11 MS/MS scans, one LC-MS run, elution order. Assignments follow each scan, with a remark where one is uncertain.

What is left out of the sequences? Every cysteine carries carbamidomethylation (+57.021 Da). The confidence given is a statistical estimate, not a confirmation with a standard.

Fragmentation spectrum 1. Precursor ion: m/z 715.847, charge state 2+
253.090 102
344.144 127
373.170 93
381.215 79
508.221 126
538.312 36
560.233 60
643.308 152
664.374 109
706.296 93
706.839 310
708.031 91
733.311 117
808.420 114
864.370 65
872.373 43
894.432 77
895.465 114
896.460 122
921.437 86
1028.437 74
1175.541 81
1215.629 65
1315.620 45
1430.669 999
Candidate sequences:
  EKDYSQAVEAYK | high, 90%
Chemical formula: C63H95N15O23
Fragment matches:
b(3): 373.170
y(3): 381.215
parent-H2O^2: 706.839
b(6)-H2O: 733.311
y(7): 808.420
y(8): 895.465
y(8) M+1: 896.460
b(8): 921.437

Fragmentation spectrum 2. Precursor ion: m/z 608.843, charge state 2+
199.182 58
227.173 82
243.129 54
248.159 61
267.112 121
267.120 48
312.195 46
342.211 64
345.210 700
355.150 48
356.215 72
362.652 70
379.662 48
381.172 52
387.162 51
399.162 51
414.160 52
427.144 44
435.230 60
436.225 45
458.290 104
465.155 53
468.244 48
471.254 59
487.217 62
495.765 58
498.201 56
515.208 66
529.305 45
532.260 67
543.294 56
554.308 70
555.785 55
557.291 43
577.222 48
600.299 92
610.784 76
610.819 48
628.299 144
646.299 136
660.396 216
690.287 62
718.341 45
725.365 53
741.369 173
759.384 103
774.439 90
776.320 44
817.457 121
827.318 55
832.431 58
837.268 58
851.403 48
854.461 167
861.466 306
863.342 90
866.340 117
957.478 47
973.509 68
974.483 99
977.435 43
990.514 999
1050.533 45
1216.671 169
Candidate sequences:
  LIESNTTIPTK | very high, 99%
Chemical formula: C53H93N13O19
Fragment matches:
a(2): 199.182
b(2): 227.173
y(2): 248.159
y(3): 345.210
b(3): 356.215
y(4): 458.290
y(9)^2: 495.765
y(10)-H2O^2: 543.294
b(5): 557.291
y(6): 660.396
b(7)-H2O: 741.369
b(7): 759.384
y(7): 774.439
b(8)-H2O: 854.461
y(8): 861.466
y(9): 990.514
parent: 1216.671

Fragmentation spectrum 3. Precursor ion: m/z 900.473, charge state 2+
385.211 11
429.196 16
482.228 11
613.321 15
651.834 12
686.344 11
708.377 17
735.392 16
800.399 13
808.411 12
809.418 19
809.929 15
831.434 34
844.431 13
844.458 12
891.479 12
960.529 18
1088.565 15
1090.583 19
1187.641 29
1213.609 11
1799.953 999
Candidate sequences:
  IAEALDVEKENINSVR | high, 90%
Chemical formula: C76H130N22O28
Fragment matches:
b(4): 385.211
b(6): 613.321
y(11)^2: 651.834
y(12)^2: 708.377
y(13)-NH3^2: 735.392
y(14)^2: 808.411
y(7): 831.434
parent-H2O^2: 891.479
y(9): 1088.565
y(10): 1187.641
parent: 1799.953

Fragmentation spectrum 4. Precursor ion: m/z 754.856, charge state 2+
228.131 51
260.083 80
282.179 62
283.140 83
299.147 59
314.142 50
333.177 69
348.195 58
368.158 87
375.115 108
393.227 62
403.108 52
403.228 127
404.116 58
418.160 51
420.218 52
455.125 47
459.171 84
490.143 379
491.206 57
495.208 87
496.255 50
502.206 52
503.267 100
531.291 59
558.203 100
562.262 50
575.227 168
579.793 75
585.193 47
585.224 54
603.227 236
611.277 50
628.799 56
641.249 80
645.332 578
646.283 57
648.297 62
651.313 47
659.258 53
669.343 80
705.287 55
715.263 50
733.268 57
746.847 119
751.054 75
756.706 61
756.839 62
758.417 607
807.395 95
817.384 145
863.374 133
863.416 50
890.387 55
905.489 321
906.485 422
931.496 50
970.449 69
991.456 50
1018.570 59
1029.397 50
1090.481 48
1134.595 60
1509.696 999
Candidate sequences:
  SGDDDLFINQAANK as its M+1 isotope | high, 90%
Chemical formula: C63H98N18O25
Fragment matches:
b(4): 375.115
internal GDDD: 403.108
y(4): 403.228
internal DDDL: 459.171
b(5): 490.143
y(5): 531.291
b(6): 603.227
y(6): 645.332
y(7): 758.417
b(8): 863.374
y(8): 905.489
y(8) M+1: 906.485
y(9): 1018.570

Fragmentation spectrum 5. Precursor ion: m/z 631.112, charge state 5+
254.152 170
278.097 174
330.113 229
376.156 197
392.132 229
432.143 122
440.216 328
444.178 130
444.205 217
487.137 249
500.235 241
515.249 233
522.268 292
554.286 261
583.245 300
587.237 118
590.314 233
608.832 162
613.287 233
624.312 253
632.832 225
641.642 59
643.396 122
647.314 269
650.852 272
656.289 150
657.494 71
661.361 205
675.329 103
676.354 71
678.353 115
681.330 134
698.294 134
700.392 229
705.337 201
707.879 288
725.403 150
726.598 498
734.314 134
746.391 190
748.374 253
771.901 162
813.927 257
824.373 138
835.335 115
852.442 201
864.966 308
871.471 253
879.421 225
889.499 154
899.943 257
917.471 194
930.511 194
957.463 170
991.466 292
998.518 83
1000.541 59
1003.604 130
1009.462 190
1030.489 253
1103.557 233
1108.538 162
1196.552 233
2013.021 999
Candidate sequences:
  TIDAHHYLRPIPQGQLDGMEMSADEKAK | high, 90%
Chemical formula: C135H215N39O44S2
Fragment matches:
internal MEM: 392.132
y(8)^2: 440.216
internal ADEK: 444.205
b(9)^2: 554.286
y(5): 590.314
b(11)-NH3^2: 650.852
y(12)^2: 656.289
y(6): 661.361
b(6): 675.329
b(12)^2: 707.879
y(7): 748.374
b(13)^2: 771.901
y(8): 879.421
b(18)-NH3^2: 998.518
y(11): 1196.552
b(18): 2013.021

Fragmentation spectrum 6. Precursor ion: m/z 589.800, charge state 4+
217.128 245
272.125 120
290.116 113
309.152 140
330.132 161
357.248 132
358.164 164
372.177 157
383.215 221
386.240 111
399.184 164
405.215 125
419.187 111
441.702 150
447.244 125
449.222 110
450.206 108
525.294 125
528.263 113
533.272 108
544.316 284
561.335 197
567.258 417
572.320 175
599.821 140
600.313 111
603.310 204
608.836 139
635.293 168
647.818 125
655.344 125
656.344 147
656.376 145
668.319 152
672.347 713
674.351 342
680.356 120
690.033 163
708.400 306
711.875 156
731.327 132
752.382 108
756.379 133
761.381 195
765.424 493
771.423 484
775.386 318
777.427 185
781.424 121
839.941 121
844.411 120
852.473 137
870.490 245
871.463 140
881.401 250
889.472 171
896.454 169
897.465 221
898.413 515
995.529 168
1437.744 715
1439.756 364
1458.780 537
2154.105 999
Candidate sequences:
  AMSHIQETIEEAKLTAQQEAK | very high, 99%
Chemical formula: C99H166N28O36S
Fragment matches:
b(3): 290.116
internal EEA: 330.132
internal IEE: 372.177
b(7)^2: 399.184
y(10)^2: 544.316
y(11)-H2O^2: 599.821
y(11)-NH3^2: 600.313
y(5): 603.310
y(11)^2: 608.836
b(11)^2: 635.293
y(6)-H2O: 656.344
b(6): 668.319
y(6): 674.351
y(14)-H2O^2: 771.423
y(7): 775.386
y(8)-NH3: 871.463
b(8): 898.413
y(13): 1458.780
y(19): 2154.105

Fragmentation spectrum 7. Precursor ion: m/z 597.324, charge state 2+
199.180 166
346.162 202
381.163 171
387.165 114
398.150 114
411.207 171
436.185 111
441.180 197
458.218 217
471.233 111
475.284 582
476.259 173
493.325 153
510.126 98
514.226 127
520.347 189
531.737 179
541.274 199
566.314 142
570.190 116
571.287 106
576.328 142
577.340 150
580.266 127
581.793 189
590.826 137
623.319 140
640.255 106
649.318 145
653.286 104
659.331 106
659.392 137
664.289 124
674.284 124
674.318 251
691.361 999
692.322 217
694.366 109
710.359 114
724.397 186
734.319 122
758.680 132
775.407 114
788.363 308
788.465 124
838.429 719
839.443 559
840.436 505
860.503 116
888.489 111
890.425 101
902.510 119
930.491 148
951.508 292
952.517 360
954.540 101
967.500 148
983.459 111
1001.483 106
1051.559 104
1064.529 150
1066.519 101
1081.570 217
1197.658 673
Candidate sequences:
  EIIFDTSQIK | very high, 99%
Chemical formula: C54H88N12O18
Fragment matches:
y(7)-NH3^2: 411.207
y(4): 475.284
y(8)^2: 476.259
y(5): 576.328
y(6): 691.361
y(7): 838.429
y(8): 951.508

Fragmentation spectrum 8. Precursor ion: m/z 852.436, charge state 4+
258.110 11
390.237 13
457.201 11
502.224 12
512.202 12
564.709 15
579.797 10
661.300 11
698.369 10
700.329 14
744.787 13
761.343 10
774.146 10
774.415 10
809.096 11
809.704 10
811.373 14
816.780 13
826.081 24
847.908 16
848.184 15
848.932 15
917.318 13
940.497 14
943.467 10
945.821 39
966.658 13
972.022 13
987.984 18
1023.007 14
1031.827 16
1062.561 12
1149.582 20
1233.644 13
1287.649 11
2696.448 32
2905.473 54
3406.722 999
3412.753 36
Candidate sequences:
  GAEMIAHTIKPNVAIVTDVCHDTTTPMIDKK | low, 60%
  something else | low, 40%
Fragment matches:
b(3): 258.110
y(3): 390.237
b(5): 502.224
b(8): 811.373
parent-NH3^4: 848.184
b(19)-H2O^2: 972.022
y(18)^2: 1023.007
y(10): 1149.582
y(22)-NH3^2: 1233.644
y(26): 2905.473
parent: 3406.722

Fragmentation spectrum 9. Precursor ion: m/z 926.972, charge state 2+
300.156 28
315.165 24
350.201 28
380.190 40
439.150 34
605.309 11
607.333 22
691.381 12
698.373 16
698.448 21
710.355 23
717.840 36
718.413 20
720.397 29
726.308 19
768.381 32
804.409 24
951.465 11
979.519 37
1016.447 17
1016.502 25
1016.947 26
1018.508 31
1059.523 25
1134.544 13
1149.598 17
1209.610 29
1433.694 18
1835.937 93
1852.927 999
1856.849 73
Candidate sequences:
  DIADTKETNFLNSLSGK | high, 90%
Chemical formula: C79H129N21O30
Fragment matches:
b(3): 300.156
y(11)^2: 605.309
y(7): 718.413
y(14)-H2O^2: 768.381
y(15)-NH3^2: 804.409
y(9): 979.519
y(11): 1209.610
parent: 1852.927

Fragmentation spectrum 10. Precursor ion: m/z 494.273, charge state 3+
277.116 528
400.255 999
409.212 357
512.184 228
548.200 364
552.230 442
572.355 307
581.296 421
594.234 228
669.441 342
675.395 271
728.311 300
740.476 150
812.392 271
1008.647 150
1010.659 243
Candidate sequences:
  TTFDYLAVGIPVGK | low, 60%
  something else | low, 40%
Fragment matches:
y(4): 400.255
y(7): 669.441
y(8): 740.476
b(7): 812.392

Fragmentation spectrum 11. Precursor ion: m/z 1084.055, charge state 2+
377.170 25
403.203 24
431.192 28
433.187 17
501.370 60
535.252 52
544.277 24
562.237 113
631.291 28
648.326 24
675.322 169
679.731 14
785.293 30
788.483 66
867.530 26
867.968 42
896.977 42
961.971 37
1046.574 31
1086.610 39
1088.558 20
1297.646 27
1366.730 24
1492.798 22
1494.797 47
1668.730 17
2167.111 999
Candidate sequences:
  MIMGEIPVSYEEASELLKK | high, 90%
Chemical formula: C96H159N21O31S2
Fragment matches:
b(4): 433.187
y(4): 501.370
b(5): 562.237
b(6): 675.322
y(7): 788.483
y(15)^2: 867.968
y(9): 1046.574
y(13): 1492.798
parent: 2167.111

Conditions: Source organism: Flavobacterium johnsoniae. Conditions of this sample: medium: CYE medium. Enzyme used for proteolysis: trypsin. Mass spectrometer used: timsTOF Pro.